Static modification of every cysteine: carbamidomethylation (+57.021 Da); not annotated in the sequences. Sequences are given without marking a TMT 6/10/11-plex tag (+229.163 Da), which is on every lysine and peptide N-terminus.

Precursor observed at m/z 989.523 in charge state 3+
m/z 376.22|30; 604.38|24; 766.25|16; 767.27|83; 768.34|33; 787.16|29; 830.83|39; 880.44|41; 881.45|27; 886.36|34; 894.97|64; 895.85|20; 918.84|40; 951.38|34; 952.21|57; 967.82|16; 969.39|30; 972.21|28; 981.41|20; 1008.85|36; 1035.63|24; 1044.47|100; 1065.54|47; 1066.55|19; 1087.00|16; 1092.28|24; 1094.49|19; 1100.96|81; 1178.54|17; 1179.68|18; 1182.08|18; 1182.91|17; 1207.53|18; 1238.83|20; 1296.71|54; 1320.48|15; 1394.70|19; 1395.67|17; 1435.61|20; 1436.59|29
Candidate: LDMNYDLLLDHSEINAIYLDK (firm)
Share of listed intensity explained: 70% | Backbone bonds with an ion: 14 of 20 | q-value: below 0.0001 | Organism: Mus musculus | Residues the ladder does not order: L1-D6, L9-D10
Assignments:
m/z 376.22|30 "y1"; 604.38|24 "y3"; 766.25|16 "y11²⁺"; 767.27|83 "y4"; 768.34|33 "y4+i"; 787.16|29 "b11²⁺"; 830.83|39 "b12²⁺"; 880.44|41 "y5"; 881.45|27 "y5+i"; 886.36|34 "b13-H2O²⁺ or b13-NH3²⁺"; 894.97|64 "b13²⁺"; 895.85|20 "?"; 918.84|40 "?"; 951.38|34 "b14²⁺ or y6"; 952.21|57 "?"; 967.82|16 "?"; 969.39|30 "?"; 972.21|28 "?"; 981.41|20 "b6"; 1008.85|36 "b15²⁺"; 1035.63|24 "?"; 1044.47|100 "b16²⁺"; 1065.54|47 "y7"; 1066.55|19 "y7+i"; 1087.00|16 "?"; 1092.28|24 "?"; 1094.49|19 "b7"; 1100.96|81 "b17²⁺"; 1178.54|17 "y8"; 1179.68|18 "?"; 1182.08|18 "b18²⁺"; 1182.91|17 "?"; 1207.53|18 "b8"; 1238.83|20 "b19²⁺"; 1296.71|54 "?"; 1320.48|15 "?"; 1394.70|19 "y10"; 1395.67|17 "y10+i"; 1435.61|20 "b10"; 1436.59|29 "?"

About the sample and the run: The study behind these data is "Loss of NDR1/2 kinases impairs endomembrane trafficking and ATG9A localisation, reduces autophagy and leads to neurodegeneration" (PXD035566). The sample originates from Mus musculus. The sample: strain: C57BL/6J background; material: hippocampus; time: postnatal day 20; extract: total proteome (phospho-enrichment flow-through), high-pH reversed-phase fraction; tmt mix: 5 control and 5 Ndr1/2 double knockout hippocampi; fraction: high-pH fraction 4. Digestion was done with trypsin. Fragment spectra were generated by CID and measured on Orbitrap Eclipse. Expect fragment mass errors of up to 0.5 m/z.